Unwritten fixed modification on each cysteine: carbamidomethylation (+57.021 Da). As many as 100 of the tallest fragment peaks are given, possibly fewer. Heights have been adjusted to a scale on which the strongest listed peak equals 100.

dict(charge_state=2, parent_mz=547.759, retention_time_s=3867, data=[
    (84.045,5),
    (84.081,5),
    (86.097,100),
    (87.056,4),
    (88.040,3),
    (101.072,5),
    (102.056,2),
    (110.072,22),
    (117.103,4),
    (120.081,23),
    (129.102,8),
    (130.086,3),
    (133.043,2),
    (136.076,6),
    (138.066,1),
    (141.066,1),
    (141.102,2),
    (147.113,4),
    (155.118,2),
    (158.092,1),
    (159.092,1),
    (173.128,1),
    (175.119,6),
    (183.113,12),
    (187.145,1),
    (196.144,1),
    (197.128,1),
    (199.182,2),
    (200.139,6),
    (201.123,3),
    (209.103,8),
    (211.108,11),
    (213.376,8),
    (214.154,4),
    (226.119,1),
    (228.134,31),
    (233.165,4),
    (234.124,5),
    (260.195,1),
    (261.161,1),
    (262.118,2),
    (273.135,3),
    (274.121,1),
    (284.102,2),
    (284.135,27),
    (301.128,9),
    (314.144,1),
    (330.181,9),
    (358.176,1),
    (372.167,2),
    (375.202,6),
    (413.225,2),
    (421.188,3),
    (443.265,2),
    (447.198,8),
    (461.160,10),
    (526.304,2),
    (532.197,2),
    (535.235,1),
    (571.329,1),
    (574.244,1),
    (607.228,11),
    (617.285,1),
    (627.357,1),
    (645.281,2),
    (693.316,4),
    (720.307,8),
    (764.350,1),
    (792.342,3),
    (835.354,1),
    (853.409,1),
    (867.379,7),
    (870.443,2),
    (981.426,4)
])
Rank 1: INFLCYHAG, 50% or LNFLCYHAG, 50%
Peak labels for the leading candidate:
immonium L/I: 86.10
immonium N: 87.06
immonium H: 110.07
immonium F: 120.08
immonium C(cam): 133.04
immonium Y: 136.08
a2: 200.14
internal HA: 209.10
b2-NH3: 211.11
b2: 228.13
internal FL-CO: 233.17
internal NF-CO: 234.12
internal FL: 261.16
internal NF: 262.12
internal YH-CO: 273.14
internal LC: 274.12
y3: 284.14
internal YH: 301.13
b3-NH3: 358.18
internal YHA: 372.17
b3: 375.20
internal FLC: 421.19
y4: 447.20
internal CYH: 461.16
internal CYHA: 532.20
internal NFLC: 535.24
internal LCYH: 574.24
y5: 607.23
y6: 720.31
y7: 867.38
y8: 981.43

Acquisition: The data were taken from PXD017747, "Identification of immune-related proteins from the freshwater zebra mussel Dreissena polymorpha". The sample was sourced from Dreissena polymorpha. The sample was digested using trypsin. Spectrometer: Q Exactive HF.